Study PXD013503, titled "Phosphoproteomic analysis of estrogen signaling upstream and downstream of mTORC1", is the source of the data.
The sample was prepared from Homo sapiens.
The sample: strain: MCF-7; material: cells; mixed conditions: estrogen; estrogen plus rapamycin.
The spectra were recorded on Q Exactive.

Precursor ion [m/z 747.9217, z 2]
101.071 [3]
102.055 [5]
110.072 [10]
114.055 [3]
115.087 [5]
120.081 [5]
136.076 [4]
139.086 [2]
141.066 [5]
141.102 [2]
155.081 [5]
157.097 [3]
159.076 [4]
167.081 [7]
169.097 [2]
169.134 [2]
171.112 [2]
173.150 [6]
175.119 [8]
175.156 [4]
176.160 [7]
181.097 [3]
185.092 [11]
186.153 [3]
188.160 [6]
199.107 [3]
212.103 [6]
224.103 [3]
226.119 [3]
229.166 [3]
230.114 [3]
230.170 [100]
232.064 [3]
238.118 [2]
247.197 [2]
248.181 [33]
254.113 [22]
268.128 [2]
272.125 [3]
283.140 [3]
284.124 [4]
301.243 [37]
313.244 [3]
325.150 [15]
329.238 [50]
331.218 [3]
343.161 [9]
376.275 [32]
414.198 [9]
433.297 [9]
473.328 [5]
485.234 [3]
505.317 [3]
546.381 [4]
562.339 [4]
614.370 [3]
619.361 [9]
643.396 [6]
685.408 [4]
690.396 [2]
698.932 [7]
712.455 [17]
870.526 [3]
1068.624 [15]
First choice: [+229.1629]-VPTSAPS[+79.9663]LGK[+229.1629]
Certainty: 0.99
Modified residues: a TMT 6/10/11-plex tag on the N-terminus, phosphorylation on S7 and a TMT 6/10/11-plex tag on K10; Calculated mass: 1493.8260 Da; Precursor mass error: +1.9 ppm; Share of listed intensity explained: 49%; Backbone bonds with an ion: 6 of 9; From protein: Nck-associated protein 5-like (NCKAP5L, Q9HCH0); Organism: Homo sapiens; Observed mass: 1493.829 Da; Order not shown by the fragments: P2-S4, P6-S7
Assignments: tag ion = 230.170; a1 = 301.243; b1 = 329.238; y1 = 376.275; y2 = 433.297; y3 = 546.381; b4 = 614.370; b5 = 685.408; parent-H3PO4^2 = 698.932; y5-H3PO4 = 712.455; y7-H3PO4 = 870.526; y9-H3PO4 = 1068.624